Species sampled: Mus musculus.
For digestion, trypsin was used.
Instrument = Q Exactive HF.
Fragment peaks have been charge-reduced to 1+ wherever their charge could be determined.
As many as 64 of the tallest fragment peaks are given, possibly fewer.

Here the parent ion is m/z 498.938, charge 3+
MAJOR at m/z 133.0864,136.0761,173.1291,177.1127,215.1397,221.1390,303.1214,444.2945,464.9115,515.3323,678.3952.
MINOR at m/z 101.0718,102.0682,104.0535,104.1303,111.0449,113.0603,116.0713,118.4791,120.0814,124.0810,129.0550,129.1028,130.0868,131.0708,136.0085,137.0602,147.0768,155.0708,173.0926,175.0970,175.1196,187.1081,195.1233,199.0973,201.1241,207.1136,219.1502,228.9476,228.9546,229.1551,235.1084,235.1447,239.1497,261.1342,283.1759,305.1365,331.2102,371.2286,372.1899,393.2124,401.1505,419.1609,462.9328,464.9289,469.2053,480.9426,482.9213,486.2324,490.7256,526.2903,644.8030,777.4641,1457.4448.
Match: TVTAMDVVYALK(+27.99)R
Confidence: probable
Modified residues: formylation on K12
Explained intensity: 27%
Residues whose order the peaks leave open: T1-V2, T3-V7
Ion assignments: M immonium (104.05), Y immonium (136.08), a2 (173.13), y1 (175.12), b2 (201.12), y2 (331.21), internal TAMD (419.16), y3 (444.29), y4 (515.33), y5 (678.40), y6 (777.46)